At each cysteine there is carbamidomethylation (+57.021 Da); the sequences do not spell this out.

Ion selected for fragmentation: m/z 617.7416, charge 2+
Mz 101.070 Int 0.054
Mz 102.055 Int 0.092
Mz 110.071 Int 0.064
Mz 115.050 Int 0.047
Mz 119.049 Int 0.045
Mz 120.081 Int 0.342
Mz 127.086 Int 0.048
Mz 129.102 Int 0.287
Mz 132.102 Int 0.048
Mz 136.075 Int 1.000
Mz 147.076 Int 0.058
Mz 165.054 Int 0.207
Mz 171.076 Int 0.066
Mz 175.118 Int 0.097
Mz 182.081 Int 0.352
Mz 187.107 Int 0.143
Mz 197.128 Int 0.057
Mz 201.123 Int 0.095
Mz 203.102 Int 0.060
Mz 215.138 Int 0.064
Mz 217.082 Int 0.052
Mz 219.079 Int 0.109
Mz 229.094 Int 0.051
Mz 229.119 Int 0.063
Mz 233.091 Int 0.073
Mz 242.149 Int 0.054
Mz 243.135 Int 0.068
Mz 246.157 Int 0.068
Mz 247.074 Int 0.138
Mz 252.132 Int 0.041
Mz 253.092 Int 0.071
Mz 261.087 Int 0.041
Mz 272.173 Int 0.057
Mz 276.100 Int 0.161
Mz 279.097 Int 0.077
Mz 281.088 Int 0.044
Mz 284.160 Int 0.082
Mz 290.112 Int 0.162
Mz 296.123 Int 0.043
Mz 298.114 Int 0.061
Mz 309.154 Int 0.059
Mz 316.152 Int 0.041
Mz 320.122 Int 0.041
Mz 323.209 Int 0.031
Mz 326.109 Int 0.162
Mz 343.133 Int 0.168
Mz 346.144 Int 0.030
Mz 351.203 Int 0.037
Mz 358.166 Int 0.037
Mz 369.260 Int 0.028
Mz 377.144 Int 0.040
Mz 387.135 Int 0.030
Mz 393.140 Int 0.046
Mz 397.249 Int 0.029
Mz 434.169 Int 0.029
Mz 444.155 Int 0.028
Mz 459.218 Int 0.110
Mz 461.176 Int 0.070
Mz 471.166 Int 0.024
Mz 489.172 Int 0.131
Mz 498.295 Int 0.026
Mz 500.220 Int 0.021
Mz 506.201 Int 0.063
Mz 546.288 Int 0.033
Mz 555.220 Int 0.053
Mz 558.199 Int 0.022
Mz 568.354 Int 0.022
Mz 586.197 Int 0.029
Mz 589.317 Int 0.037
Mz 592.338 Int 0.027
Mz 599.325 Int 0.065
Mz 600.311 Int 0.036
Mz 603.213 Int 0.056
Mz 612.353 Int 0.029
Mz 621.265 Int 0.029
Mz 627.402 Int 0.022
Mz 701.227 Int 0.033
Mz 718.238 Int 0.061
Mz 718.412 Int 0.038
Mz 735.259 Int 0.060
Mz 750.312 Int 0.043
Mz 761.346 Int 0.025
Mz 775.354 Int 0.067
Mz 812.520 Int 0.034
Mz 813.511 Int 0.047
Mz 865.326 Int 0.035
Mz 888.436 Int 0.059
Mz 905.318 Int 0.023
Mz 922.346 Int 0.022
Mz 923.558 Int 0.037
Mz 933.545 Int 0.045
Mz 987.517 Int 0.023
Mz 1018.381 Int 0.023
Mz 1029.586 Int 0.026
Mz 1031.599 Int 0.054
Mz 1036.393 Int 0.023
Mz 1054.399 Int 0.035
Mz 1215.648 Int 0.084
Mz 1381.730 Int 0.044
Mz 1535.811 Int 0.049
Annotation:
- b2+, 115.050
- immonium F, 120.081
- immonium Y, 136.075
- y1+, 182.081
- b4+, 229.094
- y2-NH3+, 279.097
- y2+, 296.123
- DFG internal, 320.122
- b5-NH3+, 326.109
- b5+, 343.133
- NDF internal, 377.144
- YND internal, 393.140
- NDFG internal, 434.169
- b6-NH3+, 489.172
- y4+, 500.220
- b6+, 506.201
- b7-NH3+, 603.213
- b8-NH3+, 718.238
- b8+, 735.259
- b9-NH3+, 865.326
- b10-NH3+, 922.346
- b11-NH3+, 1036.393
Proposed peptide: GGGGNYNDFGNY (prob. 99%)
Mods: none; Molecular formula: C53H67N15O20; Precursor mass error: -0.0 ppm; Intensity explained: 38%; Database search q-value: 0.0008; Precursor neutral mass: 1233.469 Da; Stretches of unproven order: N7-D8, F9-G10

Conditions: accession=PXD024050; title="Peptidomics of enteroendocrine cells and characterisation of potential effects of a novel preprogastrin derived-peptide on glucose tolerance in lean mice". Origin (species): Mus musculus. Protease treatment was omitted before the peptides were measured. Mass spectrometer used: Q Exactive.